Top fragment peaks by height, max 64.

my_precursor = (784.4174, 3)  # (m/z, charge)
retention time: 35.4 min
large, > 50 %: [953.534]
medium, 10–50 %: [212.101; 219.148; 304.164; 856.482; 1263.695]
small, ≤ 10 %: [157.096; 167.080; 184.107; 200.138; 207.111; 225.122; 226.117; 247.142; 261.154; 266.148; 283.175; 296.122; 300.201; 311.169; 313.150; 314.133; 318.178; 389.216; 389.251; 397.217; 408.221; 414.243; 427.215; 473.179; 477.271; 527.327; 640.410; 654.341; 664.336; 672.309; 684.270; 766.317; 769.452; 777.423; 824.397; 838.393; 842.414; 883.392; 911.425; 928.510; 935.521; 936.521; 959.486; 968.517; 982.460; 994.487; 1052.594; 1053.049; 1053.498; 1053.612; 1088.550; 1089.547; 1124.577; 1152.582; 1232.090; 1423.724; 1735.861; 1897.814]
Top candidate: VFGIAKPQSC[Carbamidomethyl]PNVPSEILNPR[Dimethyl]
Chance of being right: 90%
Mods: carbamidomethylation on C10 and dimethylation on R21 | Chemical formula: C105H171N29O30S | Precursor mass error: -7.0 ppm | Bond coverage: 13 of 20 | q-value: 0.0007 | Protein's organism: Flavobacterium johnsoniae
Matched peaks: {"184.107": "PN-CO internal", "200.138": "AK internal", "212.101": "PN internal", "219.148": "a2", "226.117": "PQ internal", "247.142": "b2", "283.175": "y2-NH3", "296.122": "PSE-H2O internal", "300.201": "y2", "304.164": "b3", "311.169": "PNV internal", "313.150": "PQS internal", "314.133": "PSE internal", "318.178": "FGI internal", "389.216": "FGIA internal", "397.217": "y3-NH3", "408.221": "PNVP internal", "414.243": "y3", "427.215": "PSEI internal", "473.179": "PQSC[Carbamidomethyl] internal", "477.271": "y8++", "527.327": "y4", "640.410": "y5", "654.341": "PSEILN internal", "684.270": "PQSC[Carbamidomethyl]PN internal", "769.452": "y6", "856.482": "y7", "928.510": "b9", "935.521": "y8-H2O", "936.521": "y8-H2O M+1", "953.534": "y8", "959.486": "y17-NH3++", "1052.594": "y9", "1053.049": "y19++", "1088.550": "b10", "1089.547": "b10 M+1", "1263.695": "y11", "1423.724": "y12", "1735.861": "y15"}

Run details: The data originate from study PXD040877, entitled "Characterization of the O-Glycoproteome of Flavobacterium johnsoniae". Sample source (organism): Flavobacterium johnsoniae UW101. Experimental condition: strain: UW101; material: soluble fraction; extract: SDS-PAGE gel bands, trypsin digest. Digestion of the proteins employed trypsin. Acquired on Orbitrap Fusion Lumos.